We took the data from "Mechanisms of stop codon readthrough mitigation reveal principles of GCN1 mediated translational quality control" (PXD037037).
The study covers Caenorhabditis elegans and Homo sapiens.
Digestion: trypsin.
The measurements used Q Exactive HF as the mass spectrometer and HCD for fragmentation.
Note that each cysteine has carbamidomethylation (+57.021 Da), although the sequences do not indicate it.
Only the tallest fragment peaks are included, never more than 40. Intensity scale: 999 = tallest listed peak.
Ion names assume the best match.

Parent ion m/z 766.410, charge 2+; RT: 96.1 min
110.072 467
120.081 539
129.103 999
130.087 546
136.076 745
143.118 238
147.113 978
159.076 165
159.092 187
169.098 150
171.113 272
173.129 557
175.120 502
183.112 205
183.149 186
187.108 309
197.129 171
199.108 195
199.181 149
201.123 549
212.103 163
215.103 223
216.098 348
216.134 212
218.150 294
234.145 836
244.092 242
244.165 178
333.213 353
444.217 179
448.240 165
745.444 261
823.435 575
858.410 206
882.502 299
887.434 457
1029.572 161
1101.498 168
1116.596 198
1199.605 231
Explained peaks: 147.11 = y1 +K, 234.15 = y2 +S, 333.21 = y3 +V, 448.24 = y4 +D, 745.44 = y7 +AIL, 882.50 = y8 +H, 1029.57 = y9 +F, 1116.60 = y10 +S, 201.12 = b2 +VT, 858.41 = b8, 1199.61 = b11 +ILD, 129.10 = y1-H2O, 130.09 = y1-NH3, 216.13 = y2-H2O, 183.11 = b2-H2O, 173.13 = a2, 169.10 = int(VS-H2O), 187.11 = int(VS), 215.10 = int(DV), 216.10 = int(TN), 110.07 = imm. H, 120.08 = imm. F
Interpretation: VTNTSFHAILDVSK (99%)
Modified residues: none | Chemical formula: C68H110N18O22 | Calculated mass: 1530.8042 Da | Matched intensity: 63% | Cleavages seen: 10 of 13 | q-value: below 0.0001 | Protein: SHSP domain-containing protein (CELE_Y55F3BR.6, A0A1I6CMC9) | Residues: 149-162 | Measured neutral mass: 1530.805 Da | Order not shown by the fragments: V1-T2, N3-T4